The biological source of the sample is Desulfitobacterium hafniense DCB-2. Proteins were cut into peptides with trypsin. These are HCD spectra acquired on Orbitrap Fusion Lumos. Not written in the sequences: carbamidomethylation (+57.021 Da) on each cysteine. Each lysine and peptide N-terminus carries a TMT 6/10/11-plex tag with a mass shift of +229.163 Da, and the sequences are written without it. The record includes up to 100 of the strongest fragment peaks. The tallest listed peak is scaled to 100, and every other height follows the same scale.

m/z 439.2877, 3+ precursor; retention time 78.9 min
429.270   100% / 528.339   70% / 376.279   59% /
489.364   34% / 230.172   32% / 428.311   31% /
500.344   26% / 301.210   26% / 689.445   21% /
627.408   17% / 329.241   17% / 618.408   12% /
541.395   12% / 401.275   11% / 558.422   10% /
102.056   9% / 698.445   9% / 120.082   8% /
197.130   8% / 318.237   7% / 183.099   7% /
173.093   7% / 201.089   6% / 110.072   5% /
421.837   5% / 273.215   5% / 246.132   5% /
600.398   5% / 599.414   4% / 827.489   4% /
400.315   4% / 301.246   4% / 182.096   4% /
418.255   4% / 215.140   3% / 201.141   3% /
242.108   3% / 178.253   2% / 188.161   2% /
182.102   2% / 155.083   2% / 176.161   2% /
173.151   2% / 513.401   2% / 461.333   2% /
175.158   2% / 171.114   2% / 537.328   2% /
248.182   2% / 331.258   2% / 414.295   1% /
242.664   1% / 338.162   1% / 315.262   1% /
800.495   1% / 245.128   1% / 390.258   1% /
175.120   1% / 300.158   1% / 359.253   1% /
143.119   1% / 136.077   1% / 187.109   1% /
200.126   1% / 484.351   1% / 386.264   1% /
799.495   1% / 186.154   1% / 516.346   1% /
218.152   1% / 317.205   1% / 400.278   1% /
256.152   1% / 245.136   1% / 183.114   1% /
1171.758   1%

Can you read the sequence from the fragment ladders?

Precursor m/z 439.2877 at 3+ works out to 1314.841 Da neutral mass.

Here is the y series, read from the C-terminus and starting from water plus a proton (19.018):
y1 376.279: +357.261 = K(+229.16)
y2 489.364: +113.085 = L/I
y3 618.408: +129.044 = E
y4 689.445: +71.037 = A
Delta mass, final y ion to intact peptide (MH+): 626.40 = an unread stretch

The b series goes from the N-terminus, and its starting value is a proton (1.007):
b1 301.210: +300.203 = A with the terminal +229.16
b2 429.270: +128.060 = Q
b3 528.339: +99.069 = V
b4 627.408: +99.069 = V
b5 698.445: +71.037 = A
b6 827.489: +129.044 = E
Beyond the last b ion, up to the whole peptide (MH+, less water): 470.35 = a gap consistent with K(+229.16) + L/I

Peptide: AQVVAEIK | calculated mass: 1314.828 Da. The masses do not tell L from I, so that choice is not read from the ladders.

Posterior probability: 0.99
Fragment annotation: imm E at 102.06 | int. VA-CO at 143.12 | int. VA at 171.11 | int. AE-CO at 173.09 | int. AE at 201.09 | intact tag at 230.17 | a1 at 273.22 | int. VAE at 300.16 | b1 at 301.21 | y1-NH3 at 359.25 | y1 at 376.28 | a2 at 401.28 | b2 at 429.27 | y2 at 489.36 | a3 at 500.34 | b3 at 528.34 | a4 at 599.41 | y3-H2O at 600.40 | y3 at 618.41 | b4 at 627.41 | y4 at 689.45 | b5 at 698.45 | a6 at 799.50 | b6 at 827.49